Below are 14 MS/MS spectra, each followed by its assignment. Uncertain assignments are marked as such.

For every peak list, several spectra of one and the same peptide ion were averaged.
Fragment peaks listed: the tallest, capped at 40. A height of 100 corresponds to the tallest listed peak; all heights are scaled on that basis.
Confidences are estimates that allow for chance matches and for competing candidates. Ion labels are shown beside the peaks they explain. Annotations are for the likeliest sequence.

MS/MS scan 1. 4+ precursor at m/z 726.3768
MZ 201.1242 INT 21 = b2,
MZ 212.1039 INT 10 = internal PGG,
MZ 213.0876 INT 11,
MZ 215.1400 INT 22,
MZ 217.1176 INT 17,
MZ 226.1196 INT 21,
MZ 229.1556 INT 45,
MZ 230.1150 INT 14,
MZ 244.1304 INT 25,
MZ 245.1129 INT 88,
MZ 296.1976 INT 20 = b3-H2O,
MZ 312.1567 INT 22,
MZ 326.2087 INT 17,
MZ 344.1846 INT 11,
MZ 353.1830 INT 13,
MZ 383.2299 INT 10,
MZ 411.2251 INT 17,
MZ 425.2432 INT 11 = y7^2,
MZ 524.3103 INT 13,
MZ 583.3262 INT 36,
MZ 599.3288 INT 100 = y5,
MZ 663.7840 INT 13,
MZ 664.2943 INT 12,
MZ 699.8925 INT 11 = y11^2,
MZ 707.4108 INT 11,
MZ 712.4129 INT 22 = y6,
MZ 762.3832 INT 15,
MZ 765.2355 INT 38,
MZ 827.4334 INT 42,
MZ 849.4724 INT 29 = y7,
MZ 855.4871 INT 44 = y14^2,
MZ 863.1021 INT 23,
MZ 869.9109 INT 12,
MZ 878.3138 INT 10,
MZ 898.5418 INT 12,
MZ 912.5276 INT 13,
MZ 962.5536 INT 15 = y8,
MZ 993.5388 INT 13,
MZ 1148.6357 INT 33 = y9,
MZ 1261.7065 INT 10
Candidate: LSIPGGCCSFDLPTLHIWLHLPQAQR (confidence 90%)
Mods: none
Calculated mass: 2901.4782 Da

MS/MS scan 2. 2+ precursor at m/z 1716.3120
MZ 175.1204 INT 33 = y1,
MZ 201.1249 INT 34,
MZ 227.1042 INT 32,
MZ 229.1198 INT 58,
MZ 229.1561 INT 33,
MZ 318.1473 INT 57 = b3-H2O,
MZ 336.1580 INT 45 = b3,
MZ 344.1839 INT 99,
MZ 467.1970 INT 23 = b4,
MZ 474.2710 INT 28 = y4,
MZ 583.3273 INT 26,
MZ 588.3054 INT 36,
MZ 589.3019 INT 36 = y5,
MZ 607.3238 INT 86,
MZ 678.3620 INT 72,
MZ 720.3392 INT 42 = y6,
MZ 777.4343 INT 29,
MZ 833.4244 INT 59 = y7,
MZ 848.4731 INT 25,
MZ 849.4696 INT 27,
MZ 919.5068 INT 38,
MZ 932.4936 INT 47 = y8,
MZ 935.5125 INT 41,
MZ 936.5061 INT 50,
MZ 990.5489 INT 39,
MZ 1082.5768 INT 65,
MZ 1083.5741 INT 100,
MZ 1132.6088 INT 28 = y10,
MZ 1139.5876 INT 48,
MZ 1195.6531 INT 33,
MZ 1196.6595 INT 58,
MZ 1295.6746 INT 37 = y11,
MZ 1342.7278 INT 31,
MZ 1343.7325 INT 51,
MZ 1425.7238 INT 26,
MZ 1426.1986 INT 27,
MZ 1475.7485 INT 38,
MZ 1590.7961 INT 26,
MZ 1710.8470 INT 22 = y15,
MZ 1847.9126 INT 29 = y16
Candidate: STFMVEM(ox)TETANILHNATEYSLVLMDEIGR (confidence 90%)
Mods: oxidation on M7
Calculated mass: 3430.6095 Da

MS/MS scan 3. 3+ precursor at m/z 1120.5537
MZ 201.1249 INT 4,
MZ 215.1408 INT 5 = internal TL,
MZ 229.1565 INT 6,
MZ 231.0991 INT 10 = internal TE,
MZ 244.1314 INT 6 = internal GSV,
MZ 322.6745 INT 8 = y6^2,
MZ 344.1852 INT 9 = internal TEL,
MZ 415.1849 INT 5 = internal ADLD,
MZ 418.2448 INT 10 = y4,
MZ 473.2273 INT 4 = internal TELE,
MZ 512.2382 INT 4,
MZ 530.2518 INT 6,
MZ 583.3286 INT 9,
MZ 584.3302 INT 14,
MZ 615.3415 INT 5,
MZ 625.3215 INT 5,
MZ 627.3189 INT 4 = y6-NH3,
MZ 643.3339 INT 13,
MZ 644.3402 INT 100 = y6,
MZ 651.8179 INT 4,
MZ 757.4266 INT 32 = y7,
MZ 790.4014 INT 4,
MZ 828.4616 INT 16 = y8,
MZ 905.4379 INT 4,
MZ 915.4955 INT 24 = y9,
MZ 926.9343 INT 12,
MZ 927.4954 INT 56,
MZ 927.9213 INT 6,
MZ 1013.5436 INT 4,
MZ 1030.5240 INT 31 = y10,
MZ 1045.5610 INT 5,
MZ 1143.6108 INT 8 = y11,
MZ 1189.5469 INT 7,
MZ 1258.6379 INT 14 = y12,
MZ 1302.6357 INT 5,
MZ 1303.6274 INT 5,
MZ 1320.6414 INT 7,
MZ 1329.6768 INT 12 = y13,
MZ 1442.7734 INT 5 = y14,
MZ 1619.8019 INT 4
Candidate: FFM(ox)RTELEGIFNDSTLLADLDSALPEGSVR (confidence 90%)
Mods: oxidation on M3
Calculated mass: 3358.6391 Da

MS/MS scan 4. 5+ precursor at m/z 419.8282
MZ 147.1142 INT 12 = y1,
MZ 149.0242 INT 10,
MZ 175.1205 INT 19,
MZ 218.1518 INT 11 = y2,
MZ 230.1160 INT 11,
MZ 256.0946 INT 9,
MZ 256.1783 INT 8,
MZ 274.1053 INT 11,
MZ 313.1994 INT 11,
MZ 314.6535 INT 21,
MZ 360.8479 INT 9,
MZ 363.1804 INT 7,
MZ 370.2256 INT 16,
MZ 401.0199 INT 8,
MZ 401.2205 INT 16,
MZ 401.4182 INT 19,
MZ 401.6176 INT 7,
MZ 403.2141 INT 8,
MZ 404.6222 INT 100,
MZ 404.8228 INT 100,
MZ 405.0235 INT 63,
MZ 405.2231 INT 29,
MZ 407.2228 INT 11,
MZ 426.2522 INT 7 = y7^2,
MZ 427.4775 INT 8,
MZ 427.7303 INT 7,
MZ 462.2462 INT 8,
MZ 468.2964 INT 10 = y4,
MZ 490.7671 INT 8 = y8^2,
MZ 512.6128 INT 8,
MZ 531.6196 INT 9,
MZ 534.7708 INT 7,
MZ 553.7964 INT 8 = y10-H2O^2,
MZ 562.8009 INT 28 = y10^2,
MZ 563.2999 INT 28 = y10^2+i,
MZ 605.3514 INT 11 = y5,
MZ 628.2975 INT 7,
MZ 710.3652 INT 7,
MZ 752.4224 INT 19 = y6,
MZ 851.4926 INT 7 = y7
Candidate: TVKEAIR(ac)MGSEVFHHLAK (confidence 99%)
Mods: acetylation on R7
Calculated mass: 2094.1044 Da

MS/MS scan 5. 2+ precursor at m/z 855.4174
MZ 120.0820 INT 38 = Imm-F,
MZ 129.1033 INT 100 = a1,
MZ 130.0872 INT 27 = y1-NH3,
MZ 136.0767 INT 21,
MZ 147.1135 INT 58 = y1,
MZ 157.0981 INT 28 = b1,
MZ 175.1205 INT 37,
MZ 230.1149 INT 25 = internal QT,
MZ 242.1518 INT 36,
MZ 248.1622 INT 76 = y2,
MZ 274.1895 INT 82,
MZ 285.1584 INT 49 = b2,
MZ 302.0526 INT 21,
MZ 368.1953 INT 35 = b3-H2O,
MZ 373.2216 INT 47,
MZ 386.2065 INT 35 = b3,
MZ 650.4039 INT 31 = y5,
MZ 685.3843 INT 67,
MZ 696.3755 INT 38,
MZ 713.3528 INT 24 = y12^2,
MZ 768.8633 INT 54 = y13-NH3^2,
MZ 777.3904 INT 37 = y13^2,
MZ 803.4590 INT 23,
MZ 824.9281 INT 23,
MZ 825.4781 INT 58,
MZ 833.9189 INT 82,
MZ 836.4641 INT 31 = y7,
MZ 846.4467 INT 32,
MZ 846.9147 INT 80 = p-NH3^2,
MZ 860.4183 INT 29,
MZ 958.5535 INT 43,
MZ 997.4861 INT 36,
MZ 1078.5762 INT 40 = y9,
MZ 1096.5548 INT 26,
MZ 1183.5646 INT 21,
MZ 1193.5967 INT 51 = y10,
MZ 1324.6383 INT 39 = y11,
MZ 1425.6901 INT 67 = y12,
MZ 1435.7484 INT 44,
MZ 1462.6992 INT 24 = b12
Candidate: (carb)-IQTMDNQADRFVTK (confidence 99%)
Mods: carbamylation on the N-terminus
Calculated mass: 1708.8203 Da

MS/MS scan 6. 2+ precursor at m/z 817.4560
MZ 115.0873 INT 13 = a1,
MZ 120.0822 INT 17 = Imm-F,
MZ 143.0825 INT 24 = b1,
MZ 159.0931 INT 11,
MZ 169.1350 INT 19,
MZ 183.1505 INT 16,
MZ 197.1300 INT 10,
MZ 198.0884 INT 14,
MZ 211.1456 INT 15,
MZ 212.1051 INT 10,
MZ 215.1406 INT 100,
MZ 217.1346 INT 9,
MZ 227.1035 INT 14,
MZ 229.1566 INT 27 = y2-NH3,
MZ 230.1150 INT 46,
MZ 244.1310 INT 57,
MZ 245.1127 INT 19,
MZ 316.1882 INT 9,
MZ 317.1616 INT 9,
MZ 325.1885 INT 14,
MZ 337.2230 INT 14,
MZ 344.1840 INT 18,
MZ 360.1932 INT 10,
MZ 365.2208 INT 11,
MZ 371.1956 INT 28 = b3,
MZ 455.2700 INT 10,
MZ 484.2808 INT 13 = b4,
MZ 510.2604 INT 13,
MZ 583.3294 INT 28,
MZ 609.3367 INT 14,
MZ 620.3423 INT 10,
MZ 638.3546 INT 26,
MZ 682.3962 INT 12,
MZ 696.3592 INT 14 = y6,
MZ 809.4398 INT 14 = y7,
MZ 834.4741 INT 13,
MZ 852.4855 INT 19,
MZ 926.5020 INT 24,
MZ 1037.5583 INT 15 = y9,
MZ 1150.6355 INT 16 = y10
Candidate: (carb)-VLDIIDILFSDTVK (confidence 90%)
Mods: carbamylation on the N-terminus
Calculated mass: 1632.8974 Da

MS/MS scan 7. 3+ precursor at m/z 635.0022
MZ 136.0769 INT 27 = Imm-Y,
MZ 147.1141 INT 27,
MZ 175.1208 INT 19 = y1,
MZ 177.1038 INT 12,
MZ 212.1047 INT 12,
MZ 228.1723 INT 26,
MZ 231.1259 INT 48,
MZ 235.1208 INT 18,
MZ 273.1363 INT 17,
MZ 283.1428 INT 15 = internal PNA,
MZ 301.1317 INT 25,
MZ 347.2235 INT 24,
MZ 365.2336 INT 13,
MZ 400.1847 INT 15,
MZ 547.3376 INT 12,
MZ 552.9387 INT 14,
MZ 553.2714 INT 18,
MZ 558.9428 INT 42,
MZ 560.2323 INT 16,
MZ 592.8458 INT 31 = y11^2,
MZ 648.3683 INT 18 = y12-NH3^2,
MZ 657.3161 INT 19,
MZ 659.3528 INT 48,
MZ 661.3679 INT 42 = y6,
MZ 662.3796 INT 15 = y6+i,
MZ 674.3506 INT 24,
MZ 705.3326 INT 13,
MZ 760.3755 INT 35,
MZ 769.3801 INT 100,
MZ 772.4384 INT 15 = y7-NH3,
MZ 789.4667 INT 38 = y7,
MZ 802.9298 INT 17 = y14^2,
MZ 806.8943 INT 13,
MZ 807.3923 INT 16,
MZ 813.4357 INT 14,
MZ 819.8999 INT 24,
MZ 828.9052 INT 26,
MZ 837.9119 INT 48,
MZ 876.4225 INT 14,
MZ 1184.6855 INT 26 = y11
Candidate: (prop)-EIYEQPNAIKNTLTGR (confidence 90%)
Mods: propionylation on the N-terminus
Calculated mass: 1901.9847 Da

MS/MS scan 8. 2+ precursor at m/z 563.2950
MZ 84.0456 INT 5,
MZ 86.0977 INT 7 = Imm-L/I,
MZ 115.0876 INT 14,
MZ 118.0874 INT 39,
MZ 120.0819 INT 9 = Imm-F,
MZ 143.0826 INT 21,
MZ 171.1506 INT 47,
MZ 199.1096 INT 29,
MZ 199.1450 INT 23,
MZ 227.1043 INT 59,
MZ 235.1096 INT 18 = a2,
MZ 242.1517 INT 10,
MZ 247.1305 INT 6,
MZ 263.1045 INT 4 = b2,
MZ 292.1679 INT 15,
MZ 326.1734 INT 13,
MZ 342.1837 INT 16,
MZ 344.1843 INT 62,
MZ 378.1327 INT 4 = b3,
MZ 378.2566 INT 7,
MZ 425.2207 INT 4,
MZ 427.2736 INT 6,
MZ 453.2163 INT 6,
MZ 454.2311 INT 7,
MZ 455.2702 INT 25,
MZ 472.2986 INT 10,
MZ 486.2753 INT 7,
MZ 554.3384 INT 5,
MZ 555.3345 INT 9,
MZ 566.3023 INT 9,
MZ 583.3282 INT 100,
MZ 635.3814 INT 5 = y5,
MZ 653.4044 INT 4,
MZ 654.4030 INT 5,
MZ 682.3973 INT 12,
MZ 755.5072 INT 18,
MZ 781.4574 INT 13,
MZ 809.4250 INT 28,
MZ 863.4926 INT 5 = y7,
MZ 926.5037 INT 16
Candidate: DFDIFLDLK (confidence 90%)
Mods: none
Calculated mass: 1124.5754 Da

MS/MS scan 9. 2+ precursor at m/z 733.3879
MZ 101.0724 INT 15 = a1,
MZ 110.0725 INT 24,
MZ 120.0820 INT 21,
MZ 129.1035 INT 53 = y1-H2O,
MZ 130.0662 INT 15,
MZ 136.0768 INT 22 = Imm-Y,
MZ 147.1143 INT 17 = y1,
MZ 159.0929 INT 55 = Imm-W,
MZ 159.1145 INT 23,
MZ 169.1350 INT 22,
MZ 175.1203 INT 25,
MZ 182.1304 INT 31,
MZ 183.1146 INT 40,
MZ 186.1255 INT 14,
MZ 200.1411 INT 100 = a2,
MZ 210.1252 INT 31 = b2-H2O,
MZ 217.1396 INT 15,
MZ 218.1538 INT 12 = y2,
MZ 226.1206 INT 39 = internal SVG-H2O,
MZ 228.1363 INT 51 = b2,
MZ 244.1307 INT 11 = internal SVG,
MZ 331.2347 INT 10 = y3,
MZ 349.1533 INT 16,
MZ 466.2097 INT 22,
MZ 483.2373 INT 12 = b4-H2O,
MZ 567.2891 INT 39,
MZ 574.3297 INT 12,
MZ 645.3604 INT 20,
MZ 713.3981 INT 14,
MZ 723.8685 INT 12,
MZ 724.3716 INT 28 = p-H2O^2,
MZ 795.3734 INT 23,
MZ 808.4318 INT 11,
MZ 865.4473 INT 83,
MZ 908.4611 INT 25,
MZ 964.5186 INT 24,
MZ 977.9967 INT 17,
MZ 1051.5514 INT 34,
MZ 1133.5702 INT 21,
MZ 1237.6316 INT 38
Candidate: QVWSVGYAT(me)ELAK (confidence 90%)
Mods: methylation on T9
Calculated mass: 1464.7613 Da

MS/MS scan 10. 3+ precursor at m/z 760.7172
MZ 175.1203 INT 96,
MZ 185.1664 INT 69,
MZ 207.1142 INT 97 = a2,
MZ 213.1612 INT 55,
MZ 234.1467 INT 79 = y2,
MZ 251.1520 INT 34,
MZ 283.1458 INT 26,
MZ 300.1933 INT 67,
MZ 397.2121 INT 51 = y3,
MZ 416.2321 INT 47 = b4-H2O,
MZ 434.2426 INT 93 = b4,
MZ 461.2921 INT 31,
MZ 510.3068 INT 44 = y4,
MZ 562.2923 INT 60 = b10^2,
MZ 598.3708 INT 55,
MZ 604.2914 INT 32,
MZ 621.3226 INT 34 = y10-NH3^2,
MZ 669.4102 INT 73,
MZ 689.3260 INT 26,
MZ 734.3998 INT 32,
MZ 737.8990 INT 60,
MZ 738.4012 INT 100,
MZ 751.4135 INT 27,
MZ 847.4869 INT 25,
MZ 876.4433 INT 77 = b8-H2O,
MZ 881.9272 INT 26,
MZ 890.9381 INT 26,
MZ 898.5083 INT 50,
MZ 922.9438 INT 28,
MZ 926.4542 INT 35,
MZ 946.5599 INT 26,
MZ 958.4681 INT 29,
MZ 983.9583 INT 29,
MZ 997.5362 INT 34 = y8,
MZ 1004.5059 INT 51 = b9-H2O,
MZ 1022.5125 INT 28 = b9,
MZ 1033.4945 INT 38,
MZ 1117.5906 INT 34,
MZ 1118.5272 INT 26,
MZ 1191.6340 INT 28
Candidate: AYKAPSLYQTN(mmts)PNYILYSK (confidence 90%)
Mods: methylthio (MMTS) blocking on N11
Calculated mass: 2279.1296 Da

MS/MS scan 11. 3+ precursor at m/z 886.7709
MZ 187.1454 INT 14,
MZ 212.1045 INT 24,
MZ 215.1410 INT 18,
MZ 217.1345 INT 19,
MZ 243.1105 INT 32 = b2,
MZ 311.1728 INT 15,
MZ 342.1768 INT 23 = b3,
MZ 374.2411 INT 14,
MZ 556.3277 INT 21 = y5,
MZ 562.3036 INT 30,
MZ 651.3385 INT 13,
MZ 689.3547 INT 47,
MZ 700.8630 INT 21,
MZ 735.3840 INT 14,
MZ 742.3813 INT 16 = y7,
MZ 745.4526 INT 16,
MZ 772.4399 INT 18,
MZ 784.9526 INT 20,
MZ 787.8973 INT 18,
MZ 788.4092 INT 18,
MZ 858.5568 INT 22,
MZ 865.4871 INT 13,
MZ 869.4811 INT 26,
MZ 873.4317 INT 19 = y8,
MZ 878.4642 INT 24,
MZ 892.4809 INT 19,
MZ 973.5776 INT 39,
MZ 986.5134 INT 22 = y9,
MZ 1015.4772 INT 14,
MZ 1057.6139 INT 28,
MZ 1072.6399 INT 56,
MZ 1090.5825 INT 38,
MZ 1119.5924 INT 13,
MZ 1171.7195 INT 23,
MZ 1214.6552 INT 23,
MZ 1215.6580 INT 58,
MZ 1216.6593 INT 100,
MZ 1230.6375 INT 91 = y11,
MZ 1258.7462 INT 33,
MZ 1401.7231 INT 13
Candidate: NQVSADKPDWSTVPFIMADQGPVR (confidence 90%)
Mods: none
Calculated mass: 2657.2908 Da

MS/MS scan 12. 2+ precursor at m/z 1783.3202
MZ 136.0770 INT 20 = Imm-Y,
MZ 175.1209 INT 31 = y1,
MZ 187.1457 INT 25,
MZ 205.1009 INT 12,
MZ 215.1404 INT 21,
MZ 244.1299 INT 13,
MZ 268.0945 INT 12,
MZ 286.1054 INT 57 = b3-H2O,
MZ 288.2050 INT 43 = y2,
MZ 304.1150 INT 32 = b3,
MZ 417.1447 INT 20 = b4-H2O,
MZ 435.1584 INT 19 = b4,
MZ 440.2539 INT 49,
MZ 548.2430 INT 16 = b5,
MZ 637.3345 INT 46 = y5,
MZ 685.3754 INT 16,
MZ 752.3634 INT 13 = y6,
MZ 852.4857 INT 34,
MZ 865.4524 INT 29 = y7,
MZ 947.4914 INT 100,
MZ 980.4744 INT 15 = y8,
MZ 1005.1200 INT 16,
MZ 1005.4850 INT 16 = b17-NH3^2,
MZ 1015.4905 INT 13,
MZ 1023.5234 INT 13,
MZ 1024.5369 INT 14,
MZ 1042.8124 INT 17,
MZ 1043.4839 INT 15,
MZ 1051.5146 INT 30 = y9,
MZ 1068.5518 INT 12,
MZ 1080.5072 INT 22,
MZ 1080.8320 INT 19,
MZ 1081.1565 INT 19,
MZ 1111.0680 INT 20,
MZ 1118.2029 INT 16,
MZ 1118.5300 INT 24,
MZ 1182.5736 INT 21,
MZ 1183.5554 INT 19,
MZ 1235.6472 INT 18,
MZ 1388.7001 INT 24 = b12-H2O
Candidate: DSTMIIISHDRHFLNM(ox)VCTHM(ox)ADLDYGELR (confidence 65%); alternatively DSTMIIISHDRHFLNM(ox)VCTH(ox)MADLDYGELR (confidence 10%); alternatively DSTMIIISH(ox)DRHFLNM(ox)VCTHMADLDYGELR (confidence 5%); alternatively DSTMIIISHDRH(ox)FLNM(ox)VCTHMADLDYGELR (confidence 5%)
Too few site-determining ions to place the modification firmly.

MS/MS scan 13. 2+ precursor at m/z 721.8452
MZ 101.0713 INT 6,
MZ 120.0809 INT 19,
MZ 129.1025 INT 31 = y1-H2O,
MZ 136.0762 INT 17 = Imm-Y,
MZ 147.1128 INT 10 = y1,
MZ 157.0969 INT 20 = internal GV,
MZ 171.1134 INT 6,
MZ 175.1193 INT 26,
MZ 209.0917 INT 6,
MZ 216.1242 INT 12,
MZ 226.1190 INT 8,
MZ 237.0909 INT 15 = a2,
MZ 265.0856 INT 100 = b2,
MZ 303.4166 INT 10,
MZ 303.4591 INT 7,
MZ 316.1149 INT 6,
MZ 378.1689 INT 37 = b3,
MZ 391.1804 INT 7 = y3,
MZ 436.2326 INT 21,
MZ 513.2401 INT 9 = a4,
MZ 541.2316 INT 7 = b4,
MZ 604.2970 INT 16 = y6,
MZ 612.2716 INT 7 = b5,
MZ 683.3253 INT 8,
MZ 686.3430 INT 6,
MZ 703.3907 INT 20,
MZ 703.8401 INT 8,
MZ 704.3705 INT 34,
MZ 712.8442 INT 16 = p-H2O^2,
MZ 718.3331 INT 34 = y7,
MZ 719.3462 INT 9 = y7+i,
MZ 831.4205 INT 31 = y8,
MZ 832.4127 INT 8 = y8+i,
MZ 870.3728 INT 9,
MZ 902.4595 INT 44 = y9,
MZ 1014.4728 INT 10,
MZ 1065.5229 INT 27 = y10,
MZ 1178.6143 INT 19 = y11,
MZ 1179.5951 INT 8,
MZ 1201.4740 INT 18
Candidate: TM(diox)LYAINGGVDEK (confidence 99%)
Mods: dioxidation on M2
Calculated mass: 1441.6759 Da

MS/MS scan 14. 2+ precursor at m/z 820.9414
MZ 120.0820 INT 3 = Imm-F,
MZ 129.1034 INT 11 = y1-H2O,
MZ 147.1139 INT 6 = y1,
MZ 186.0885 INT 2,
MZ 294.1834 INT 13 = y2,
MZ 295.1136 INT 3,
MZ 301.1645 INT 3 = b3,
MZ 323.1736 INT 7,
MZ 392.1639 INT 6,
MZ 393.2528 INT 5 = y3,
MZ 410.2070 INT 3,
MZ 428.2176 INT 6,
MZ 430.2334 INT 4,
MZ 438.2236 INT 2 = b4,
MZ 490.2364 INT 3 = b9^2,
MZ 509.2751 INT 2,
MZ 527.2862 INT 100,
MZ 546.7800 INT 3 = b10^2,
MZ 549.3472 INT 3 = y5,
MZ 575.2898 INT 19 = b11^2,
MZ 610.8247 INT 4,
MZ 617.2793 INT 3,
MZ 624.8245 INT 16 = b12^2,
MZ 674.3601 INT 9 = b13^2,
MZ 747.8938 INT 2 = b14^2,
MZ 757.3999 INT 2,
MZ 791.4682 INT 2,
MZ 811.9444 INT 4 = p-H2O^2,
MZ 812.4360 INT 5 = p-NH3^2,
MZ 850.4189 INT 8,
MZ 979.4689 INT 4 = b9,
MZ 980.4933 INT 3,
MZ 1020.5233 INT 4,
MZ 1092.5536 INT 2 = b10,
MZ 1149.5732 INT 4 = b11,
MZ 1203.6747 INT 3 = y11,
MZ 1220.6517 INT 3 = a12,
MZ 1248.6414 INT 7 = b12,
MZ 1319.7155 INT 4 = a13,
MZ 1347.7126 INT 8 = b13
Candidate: GSRHPSLS(ac)DIGVVFK (confidence 95%); alternatively GSRHPSLDS(ac)IGVVFK (confidence 5%)
The order of two neighbouring residues is in doubt.
Mods: acetylation on S8
Calculated mass: 1639.8682 Da

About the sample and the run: The sample was prepared from Escherichia coli. Precursors were fragmented using HCD.